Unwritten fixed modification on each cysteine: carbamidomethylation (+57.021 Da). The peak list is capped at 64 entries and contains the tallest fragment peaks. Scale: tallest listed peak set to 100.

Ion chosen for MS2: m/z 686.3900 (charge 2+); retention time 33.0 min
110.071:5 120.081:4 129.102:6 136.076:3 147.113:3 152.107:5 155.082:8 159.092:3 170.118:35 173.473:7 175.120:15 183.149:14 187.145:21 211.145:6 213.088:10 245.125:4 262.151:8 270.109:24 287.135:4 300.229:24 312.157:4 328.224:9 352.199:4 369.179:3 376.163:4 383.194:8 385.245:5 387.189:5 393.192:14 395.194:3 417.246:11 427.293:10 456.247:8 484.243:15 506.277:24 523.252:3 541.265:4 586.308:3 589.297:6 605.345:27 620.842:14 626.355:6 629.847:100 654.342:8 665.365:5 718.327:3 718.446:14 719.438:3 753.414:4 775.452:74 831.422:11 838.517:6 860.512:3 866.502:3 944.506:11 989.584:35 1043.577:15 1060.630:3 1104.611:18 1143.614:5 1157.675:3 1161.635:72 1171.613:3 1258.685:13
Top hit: LPGDK[hydroxyisobutyryl]GLVLMSR (90%)
Modified residues: hydroxyisobutyrylation on K5
Precursor error: +4.6 ppm
Backbone bonds with an ion: 11 of 11
Source protein: Calnexin (Canx, P35564)
Protein positions: 115-126
Measured neutral mass: 1370.765 Da
Residues the ladder does not order: none
Peak labels:
110.071 5 unknown
120.081 4 unknown
129.102 6 unknown
136.076 3 unknown
147.113 3 unknown
152.107 5 unknown
155.082 8 internal PG
159.092 3 unknown
170.118 35 unknown
173.473 7 unknown
175.120 15 y1
183.149 14 a2
187.145 21 unknown
211.145 6 b2
213.088 10 unknown
245.125 4 y2-NH3
262.151 8 y2
270.109 24 internal PGD
287.135 4 unknown
300.229 24 unknown
312.157 4 unknown
328.224 9 unknown
352.199 4 unknown
369.179 3 unknown
376.163 4 y3-NH3
383.194 8 b4
385.245 5 internal K[hydroxyisobutyryl]GL
387.189 5 internal GDK[hydroxyisobutyryl]
393.192 14 y3
395.194 3 unknown
417.246 11 unknown
427.293 10 unknown
456.247 8 unknown
484.243 15 internal PGDK[hydroxyisobutyryl]
506.277 24 y4
523.252 3 unknown
541.265 4 internal PGDK[hydroxyisobutyryl]G
586.308 3 unknown
589.297 6 unknown
605.345 27 y5
620.842 14 y11-H2O 2+
626.355 6 a6
629.847 100 y11 2+
654.342 8 b6
665.365 5 unknown
718.327 3 unknown
718.446 14 unknown
719.438 3 unknown
753.414 4 unknown
775.452 74 y7
831.422 11 unknown
838.517 6 unknown
860.512 3 unknown
866.502 3 b8
944.506 11 unknown
989.584 35 y8
1043.577 15 unknown
1060.630 3 unknown
1104.611 18 y9
1143.614 5 y10-H2O
1157.675 3 unknown
1161.635 72 y10
1171.613 3 unknown
1258.685 13 y11

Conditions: The sample analysed here came from Mus musculus. The study examines how lactate accumulating during the ischemia stage of ischemic stroke affects brain injury through protein lysine lactylation. Label-free proteome and lactylproteome profiling compared mouse ischemic cortex from sham mice, mice after 6 h ischemia, and mice after 1.5 h ischemia plus 24 h reperfusion, with three replicates per group. Digestion was done with trypsin. Acquired on Q Exactive Plus with HCD.